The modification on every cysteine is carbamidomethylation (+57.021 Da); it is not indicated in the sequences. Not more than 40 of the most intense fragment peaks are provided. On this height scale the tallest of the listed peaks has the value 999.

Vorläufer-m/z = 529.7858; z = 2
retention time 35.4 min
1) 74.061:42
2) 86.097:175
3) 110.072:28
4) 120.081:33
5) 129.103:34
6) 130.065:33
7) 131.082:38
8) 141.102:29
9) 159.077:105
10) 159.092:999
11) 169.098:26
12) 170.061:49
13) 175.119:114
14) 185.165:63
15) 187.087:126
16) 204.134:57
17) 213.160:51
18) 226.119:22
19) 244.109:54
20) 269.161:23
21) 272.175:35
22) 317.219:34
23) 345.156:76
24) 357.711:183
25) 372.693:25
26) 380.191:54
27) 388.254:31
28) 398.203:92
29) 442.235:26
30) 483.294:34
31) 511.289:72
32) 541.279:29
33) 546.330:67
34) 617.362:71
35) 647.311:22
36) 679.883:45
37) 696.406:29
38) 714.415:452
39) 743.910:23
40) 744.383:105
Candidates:
1. TGWPAGTAIGK | very high, 99%
Precursor error: +1.3 ppm; Intensity explained: 75%; Backbone bonds with an ion: 7 of 10; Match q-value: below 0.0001; Protein's organism: Frankia alni; Observed mass: 1057.557 Da
What each peak is:
1) 74.061:42 [a1+]
2) 86.097:175 [Imm-L/I]
3) 110.072:28 [n/a]
4) 120.081:33 [n/a]
5) 129.103:34 [y1-H2O+]
6) 130.065:33 [n/a]
7) 131.082:38 [a2+]
8) 141.102:29 [internal-PA-CO]
9) 159.077:105 [b2+]
10) 159.092:999 [Imm-W]
11) 169.098:26 [internal-PA]
12) 170.061:49 [n/a]
13) 175.119:114 [n/a]
14) 185.165:63 [n/a]
15) 187.087:126 [n/a]
16) 204.134:57 [y2+]
17) 213.160:51 [n/a]
18) 226.119:22 [internal-PAG]
19) 244.109:54 [internal-GW]
20) 269.161:23 [n/a]
21) 272.175:35 [n/a]
22) 317.219:34 [y3+]
23) 345.156:76 [b3+]
24) 357.711:183 [y8++]
25) 372.693:25 [n/a]
26) 380.191:54 [n/a]
27) 388.254:31 [y4+]
28) 398.203:92 [internal-PAGTA]
29) 442.235:26 [y9-NH3++]
30) 483.294:34 [n/a]
31) 511.289:72 [internal-PAGTAI]
32) 541.279:29 [n/a]
33) 546.330:67 [y6+]
34) 617.362:71 [y7+]
35) 647.311:22 [n/a]
36) 679.883:45 [n/a]
37) 696.406:29 [y8-H2O+]
38) 714.415:452 [y8+]
39) 743.910:23 [n/a]
40) 744.383:105 [n/a]

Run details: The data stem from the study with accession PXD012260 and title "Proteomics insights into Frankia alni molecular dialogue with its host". This sample is of Frankia alni ACN14a origin. The sample: strain: ACN14a. Digestion was done with trypsin. Spectra from Q Exactive.